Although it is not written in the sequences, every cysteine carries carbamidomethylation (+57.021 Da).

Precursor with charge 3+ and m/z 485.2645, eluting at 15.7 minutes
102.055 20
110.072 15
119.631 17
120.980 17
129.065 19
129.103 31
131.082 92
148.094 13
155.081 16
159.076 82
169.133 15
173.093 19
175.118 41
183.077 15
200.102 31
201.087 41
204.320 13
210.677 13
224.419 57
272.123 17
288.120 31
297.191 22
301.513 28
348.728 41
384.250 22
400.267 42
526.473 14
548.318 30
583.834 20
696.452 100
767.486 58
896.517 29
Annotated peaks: 175.12 = y1+ +R; 400.27 = y3+ +PK; 696.45 = y6+ +PAK; 348.73 = y6++; 767.49 = y7+ +A; 384.25 = y7++; 896.52 = y8+ +E; 548.32 = y11++ +GAA; 583.83 = y12++ +A; 159.08 = b2+ +SA; 288.12 = b3+ +E; 131.08 = a2+; 129.07 = int. AG; 173.09 = int. AE-CO; 183.08 = int. AE-H2O; 200.10 = int. AGA; 201.09 = int. AE; 272.12 = int. AEA; 297.19 = int. PAK; 102.06 = imm E
Peptide: SAEAGAAEAPAKPKR
Reliability: confident
Modifications: none | Calculated monoisotopic mass: 1452.7685 Da | Mass error: +2.2 ppm | Intensity explained: 76%

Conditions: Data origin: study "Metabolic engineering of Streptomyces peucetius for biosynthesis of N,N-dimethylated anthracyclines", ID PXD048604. Species: Streptomyces peucetius subsp. caesius. Proteins were proteolysed with trypsin. Peptides were fragmented with HCD and the spectra were recorded on Q Exactive HF.